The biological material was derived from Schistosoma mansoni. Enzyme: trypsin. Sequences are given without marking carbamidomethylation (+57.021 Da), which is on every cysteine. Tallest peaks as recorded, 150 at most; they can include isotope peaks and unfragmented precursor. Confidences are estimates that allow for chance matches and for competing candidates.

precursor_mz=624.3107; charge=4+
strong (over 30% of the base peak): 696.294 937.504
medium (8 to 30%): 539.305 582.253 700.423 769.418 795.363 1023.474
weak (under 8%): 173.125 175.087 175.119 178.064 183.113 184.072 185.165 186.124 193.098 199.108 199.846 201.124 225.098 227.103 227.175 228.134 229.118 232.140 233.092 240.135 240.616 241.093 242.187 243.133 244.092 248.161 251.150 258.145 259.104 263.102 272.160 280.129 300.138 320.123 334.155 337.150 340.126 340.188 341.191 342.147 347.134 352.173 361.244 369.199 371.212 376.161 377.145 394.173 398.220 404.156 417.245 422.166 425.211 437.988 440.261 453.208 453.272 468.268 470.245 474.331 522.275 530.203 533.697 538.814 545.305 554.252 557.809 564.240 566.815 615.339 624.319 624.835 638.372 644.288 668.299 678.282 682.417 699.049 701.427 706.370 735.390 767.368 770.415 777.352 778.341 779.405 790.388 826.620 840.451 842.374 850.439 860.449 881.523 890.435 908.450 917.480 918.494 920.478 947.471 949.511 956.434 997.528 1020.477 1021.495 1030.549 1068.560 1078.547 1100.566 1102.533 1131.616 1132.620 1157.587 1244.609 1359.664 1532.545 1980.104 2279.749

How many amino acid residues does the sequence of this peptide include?
Residue count: 24.

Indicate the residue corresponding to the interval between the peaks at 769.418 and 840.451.
It works out to 71.033, which fits alanine (A) (residue mass 71.037).

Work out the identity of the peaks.
| m/z | ion |
|---|---|
| 175.119 | y1 +R |
| 232.140 | y2 +G |
| 369.199 | y3 +H |
| 468.268 | y4 +V |
| 539.305 | y5 +A |
| 638.372 | y6 +V |
| 769.418 | y7 +M |
| 840.451 | y8 +A |
| 937.504 | y9 +P |
| 1100.566 | y10 +Y |
| 1157.587 | y11 +G |
| 1244.609 | y12 +S |
| 850.439 | y17^2 |
| 225.098 | b2 +HS |
| 340.126 | b3 +D |
| 453.208 | b4 +L |
| 582.253 | b5 +E |
| 696.294 | b6 +N |
| 795.363 | b7 +V |
| 908.450 | b8 +L |
| 1023.474 | b9 +D |
| 352.173 | y3-NH3 |
| 522.275 | y5-NH3 |
| 920.478 | y9-NH3 |
| 564.240 | b5-H2O |
| 678.282 | b6-H2O |
| 777.352 | b7-H2O |
| 778.341 | b7-NH3 |
| 890.435 | b8-H2O |
| 425.211 | a4 |
| 554.252 | a5 |
| 668.299 | a6 |
| 767.368 | a7 |
| 201.124 | internal DL-CO |
| 228.134 | internal IGG |
| 229.118 | internal DL |
| 243.133 | internal LE |
| 244.092 | internal EN |
| 259.104 | internal GGSG |
| 300.138 | internal PAM |
| 470.245 | internal PAMVA |
| 770.415 | y7 isotope |

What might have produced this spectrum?
HSDLENVLDIGGSGYPAMVAVHGR (prob. 0.99)

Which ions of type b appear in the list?
b2, b3, b4, b5, b6, b7, b8 and b9.

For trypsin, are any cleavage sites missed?
The peptide contains none.

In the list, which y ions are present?
y1, y2, y3, y4, y5, y6, y7, y8, y9, y10, y11, y12 and y17.